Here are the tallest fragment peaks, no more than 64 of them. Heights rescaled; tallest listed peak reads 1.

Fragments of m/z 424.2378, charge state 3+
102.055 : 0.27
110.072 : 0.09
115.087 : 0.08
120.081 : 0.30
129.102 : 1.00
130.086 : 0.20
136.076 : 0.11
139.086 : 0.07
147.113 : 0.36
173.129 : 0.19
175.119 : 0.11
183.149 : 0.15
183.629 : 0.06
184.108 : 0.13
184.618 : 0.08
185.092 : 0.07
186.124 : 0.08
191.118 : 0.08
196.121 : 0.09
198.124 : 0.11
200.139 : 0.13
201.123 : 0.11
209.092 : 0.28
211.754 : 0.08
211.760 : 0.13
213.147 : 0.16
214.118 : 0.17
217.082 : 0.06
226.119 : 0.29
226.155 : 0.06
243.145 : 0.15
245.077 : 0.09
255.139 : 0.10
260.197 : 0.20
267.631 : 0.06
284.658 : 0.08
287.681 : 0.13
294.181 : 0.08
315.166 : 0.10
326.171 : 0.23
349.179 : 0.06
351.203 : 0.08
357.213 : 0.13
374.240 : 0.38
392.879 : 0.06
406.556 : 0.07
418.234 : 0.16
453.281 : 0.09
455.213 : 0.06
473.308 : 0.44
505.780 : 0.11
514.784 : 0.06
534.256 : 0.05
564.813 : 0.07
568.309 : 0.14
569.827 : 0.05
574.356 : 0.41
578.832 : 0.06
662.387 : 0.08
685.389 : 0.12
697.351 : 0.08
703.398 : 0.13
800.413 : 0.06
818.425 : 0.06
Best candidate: NKPLDETVNLK (near certain, 99%)
Monoisotopic mass: 1269.6929 Da
Intensity explained: 68%
Bonds covered: 9 of 10
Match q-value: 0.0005
Peaks accounted for: 147.113 y(1)+ +K, 260.197 y(2)+ +L, 374.240 y(3)+ +N, 473.308 y(4)+ +V, 574.356 y(5)+ +T, 287.681 y(5)++, 703.398 y(6)+ +E, 818.425 y(7)+ +D, 514.784 y(9)++ +PL, 578.832 y(10)++ +K, 243.145 b(2)+ +NK, 453.281 b(4)+ +PL, 568.309 b(5)+ +D, 284.658 b(5)++, 697.351 b(6)+ +E, 349.179 b(6)++, 129.102 y(1)-H2O+, 130.086 y(1)-NH3+, 357.213 y(3)-NH3+, 685.389 y(6)-H2O+, 800.413 y(7)-H2O+, 505.780 y(9)-H2O++, 569.827 y(10)-H2O++, 226.119 b(2)-NH3+, 418.234 precursor-H2O+++, 173.129 int TV-CO, 186.124 int VN-CO, 201.123 int TV, 214.118 int VN, 217.082 int DE-CO, 226.155 int KP, 245.077 int DE, 315.166 int TVN, 326.171 int PLD, 455.213 int PLDE, 102.055 immonium E

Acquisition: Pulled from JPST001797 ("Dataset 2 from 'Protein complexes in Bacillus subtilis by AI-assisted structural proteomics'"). The sample was prepared from Bacillus subtilis subsp. subtilis str. 168. Sample details: strain: 168; material: cell debris (insoluble fraction); treatment: in-cell crosslinking with DSSO; fraction: SCX 14. Proteins were proteolysed with trypsin. The measurements were made on Q Exactive HF.